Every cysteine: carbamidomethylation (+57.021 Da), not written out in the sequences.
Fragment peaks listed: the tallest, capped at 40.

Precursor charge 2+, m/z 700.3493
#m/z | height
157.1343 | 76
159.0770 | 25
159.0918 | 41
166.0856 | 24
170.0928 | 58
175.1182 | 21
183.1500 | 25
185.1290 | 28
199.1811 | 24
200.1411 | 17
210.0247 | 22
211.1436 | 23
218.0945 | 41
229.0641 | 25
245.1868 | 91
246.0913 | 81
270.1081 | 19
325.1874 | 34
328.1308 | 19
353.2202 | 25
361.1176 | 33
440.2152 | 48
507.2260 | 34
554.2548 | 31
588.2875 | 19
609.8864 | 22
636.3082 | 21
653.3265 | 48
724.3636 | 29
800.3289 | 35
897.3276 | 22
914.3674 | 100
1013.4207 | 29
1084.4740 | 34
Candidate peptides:
1) NMDPLNDNVAALL - firm
Mods: none
Chemical formula: C59H98N16O21S
Matched intensity: 62%
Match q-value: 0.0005
Measured neutral mass: 1398.684 Da
Peptide ends: one end was not made by the enzyme
Residues whose order the peaks leave open: N1-M2, P4-D7, V9-A10
What each peak is:
245.1868 → y2
246.0913 → b2
361.1176 → b3
800.3289 → b7
914.3674 → b8
1084.4740 → b10
229.0641 → b2-NH3
218.0945 → a2
157.1343 → internal AL-CO
183.1500 → internal PL-CO
185.1290 → internal AL
211.1436 → internal PL
325.1874 → internal PLN
440.2152 → internal DPLN
554.2548 → internal PLNDN
653.3265 → internal PLNDNV

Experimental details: Sample organism: Homo sapiens. Experimental condition: strain: HEK293T; material: cells; genotype: overexpression of GFP-USF2; treatment: GFP-Trap pull-down (bait GFP-USF2); extract: GFP-Trap eluate. The proteins were cleaved with trypsin. MS/MS on Orbitrap Exploris 240, fragmentation by HCD.